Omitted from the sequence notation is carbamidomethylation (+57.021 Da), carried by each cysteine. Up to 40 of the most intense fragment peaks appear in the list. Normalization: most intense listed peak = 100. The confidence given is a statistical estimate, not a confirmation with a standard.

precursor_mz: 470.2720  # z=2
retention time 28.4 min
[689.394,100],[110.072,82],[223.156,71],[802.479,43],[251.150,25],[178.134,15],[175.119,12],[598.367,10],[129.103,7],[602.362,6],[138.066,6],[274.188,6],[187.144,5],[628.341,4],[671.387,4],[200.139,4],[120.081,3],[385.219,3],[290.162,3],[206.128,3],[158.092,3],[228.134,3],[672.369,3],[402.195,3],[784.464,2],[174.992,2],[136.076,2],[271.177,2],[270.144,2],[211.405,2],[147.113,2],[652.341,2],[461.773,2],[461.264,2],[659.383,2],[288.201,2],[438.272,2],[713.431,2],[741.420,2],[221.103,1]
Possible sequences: {"HISSLNIR": 0.99}
Modifications: none
Molecular formula: C40H70N14O12
Theoretical neutral mass: 938.5298 Da
Bonds covered: 5 of 7
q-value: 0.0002
From protein: Stage III sporulation protein AA (spoIIIAA, Q18B54)
Residues: 124-131
Organism: Clostridioides difficile
Measured neutral mass: 938.529 Da
Residues whose order the peaks leave open: S4-N6
Matched peaks: 110.072 immonium H, 158.092 y1-NH3, 175.119 y1, 200.139 int LN-CO, 223.156 a2, 228.134 int LN, 251.150 b2, 271.177 y2-NH3, 288.201 y2, 385.219 y3-NH3, 402.195 int SSLN, 461.264 parent-H2O++, 602.362 y5, 652.341 b6, 671.387 y6-H2O, 672.369 y6-NH3, 689.394 y6, 784.464 y7-H2O, 802.479 y7

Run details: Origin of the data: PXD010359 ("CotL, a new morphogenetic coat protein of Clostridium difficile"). Sample organism: Clostridioides difficile 630. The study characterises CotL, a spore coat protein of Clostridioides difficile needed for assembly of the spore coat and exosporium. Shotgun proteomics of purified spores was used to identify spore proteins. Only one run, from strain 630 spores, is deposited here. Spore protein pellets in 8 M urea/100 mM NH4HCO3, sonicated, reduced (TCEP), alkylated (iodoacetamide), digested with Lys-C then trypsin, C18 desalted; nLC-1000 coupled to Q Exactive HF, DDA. Conditions of this sample: strain: 630; material: spores; extract: total spore proteins, urea 8 M. Enzyme: trypsin. MS2 spectra: HCD, acquired on Q Exactive HF.